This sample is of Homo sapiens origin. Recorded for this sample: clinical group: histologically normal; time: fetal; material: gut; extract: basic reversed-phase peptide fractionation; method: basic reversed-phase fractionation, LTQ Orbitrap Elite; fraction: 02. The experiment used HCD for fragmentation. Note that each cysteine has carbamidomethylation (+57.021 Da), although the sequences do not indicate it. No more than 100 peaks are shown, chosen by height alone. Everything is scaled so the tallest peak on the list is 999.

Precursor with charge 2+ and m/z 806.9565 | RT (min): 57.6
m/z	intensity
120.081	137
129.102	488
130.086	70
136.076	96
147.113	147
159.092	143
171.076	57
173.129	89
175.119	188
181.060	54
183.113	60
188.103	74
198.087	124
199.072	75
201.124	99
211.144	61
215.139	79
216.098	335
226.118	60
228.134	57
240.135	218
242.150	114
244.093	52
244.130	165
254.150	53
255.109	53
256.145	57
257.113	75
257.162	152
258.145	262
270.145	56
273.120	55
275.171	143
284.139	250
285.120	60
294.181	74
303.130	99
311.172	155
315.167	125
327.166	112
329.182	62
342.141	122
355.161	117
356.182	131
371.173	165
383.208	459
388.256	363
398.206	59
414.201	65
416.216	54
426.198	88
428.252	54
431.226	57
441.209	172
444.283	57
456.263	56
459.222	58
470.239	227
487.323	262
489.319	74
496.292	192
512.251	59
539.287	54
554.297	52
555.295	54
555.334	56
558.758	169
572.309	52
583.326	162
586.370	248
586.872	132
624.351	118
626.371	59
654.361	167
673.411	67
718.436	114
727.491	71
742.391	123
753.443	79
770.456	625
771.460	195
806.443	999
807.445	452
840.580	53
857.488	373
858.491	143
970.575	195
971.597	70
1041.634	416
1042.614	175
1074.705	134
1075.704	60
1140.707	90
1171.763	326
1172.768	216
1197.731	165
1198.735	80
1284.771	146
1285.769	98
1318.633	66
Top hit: ISQSGVALSPWVIQK (prob. 0.99)
Protein match: Bile salt-activated lipase (CEL, P19835) | Residues: 237-251 | Organism: Homo sapiens | Residues whose order the peaks leave open: I1-S2, G5-V6
Peak identities:
- 129.10: y1-H2O
- 130.09: y1-NH3
- 147.11: y1
- 159.09: Imm-W
- 173.13: a2
- 183.11: b2-H2O
- 201.12: b2
- 226.12: internal SGV-H2O
- 228.13: internal GVA
- 244.13: internal SGV
- 255.11: internal QSG-H2O
- 257.16: y2-H2O
- 258.15: y2-NH3
- 273.12: internal QSG
- 275.17: y2
- 285.12: internal SQS-H2O
- 303.13: internal SQS
- 311.17: b3-H2O
- 315.17: internal SGVA
- 329.18: b3
- 371.17: internal SPW
- 383.21: internal PWV
- 388.26: y3
- 398.21: b4-H2O
- 416.22: b4
- 470.24: internal SPWV
- 487.32: y4
- 496.29: internal PWVI
- 554.30: b6-H2O
- 572.31: b6
- 624.35: internal PWVIQ
- 673.41: y5
- 770.46: y6
- 771.46: y6+i
- 857.49: y7
- 858.49: y7+i
- 970.58: y8